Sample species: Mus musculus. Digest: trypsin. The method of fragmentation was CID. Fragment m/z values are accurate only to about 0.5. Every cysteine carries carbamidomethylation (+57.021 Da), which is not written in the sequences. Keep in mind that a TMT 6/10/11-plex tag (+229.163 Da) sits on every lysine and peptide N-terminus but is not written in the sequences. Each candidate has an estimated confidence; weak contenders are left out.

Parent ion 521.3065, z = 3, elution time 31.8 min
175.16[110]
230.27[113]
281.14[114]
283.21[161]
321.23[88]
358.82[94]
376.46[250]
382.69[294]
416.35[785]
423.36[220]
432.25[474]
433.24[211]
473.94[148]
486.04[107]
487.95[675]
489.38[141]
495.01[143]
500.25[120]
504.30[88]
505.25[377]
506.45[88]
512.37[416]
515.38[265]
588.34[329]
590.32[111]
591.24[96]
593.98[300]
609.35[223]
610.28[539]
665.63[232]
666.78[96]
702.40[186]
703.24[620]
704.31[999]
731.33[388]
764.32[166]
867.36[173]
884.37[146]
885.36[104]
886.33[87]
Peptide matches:
  KEEEPDK: favoured
Neutral mass: 1560.898 Da
Assignments: {"358.82": "b2++", "376.46": "y1+", "423.36": "b3++", "487.95": "b4++", "515.38": "precursor-H2O+++", "588.34": "y3+", "593.98": "b6++"}